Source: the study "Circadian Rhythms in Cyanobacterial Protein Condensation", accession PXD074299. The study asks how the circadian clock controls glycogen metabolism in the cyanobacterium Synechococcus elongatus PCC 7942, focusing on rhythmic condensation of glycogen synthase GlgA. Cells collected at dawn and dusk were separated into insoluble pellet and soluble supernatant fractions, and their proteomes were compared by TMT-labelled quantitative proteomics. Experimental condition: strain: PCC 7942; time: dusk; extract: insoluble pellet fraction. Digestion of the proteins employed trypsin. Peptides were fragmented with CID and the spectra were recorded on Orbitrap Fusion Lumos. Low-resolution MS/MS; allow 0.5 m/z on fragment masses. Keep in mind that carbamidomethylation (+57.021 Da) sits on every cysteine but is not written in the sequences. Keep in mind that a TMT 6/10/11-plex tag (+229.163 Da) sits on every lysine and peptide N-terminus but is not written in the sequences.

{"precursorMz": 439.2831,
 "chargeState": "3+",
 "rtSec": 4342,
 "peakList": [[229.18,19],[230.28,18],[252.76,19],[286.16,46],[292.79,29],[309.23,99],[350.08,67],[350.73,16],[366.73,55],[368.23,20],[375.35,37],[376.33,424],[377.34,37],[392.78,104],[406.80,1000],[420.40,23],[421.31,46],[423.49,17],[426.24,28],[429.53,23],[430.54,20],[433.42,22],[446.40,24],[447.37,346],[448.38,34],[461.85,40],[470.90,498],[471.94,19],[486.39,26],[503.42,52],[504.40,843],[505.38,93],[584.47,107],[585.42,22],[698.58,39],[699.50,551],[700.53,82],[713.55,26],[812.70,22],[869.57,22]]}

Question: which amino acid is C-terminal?
It is lysine (K).

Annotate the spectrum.
y1 376.33; y2 447.37; y3 504.40; y4^2 309.23; y5^2 366.73; b4 584.47; b4^2 292.79; b5 699.50; b6 812.70; b6^2 406.80; b7 869.57; b8^2 470.90; y3-H2O 486.39; b8-H2O^2 461.85; y1 M+1 377.34; y2 M+1 448.38; y3 M+1 505.38; b4 M+1 585.42; b5 M+1 700.53

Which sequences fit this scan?
GALIDIGAK
Confidence: 0.99

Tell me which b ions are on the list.
b4, b5, b6, b7 and b8.

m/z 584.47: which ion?
The ion b4 gives the peak at m/z 584.47; it corresponds to the first 4 residues (GALI), charge 1+.

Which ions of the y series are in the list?
y1, y2, y3, y4 and y5.

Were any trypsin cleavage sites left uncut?
Missed cleavages: none.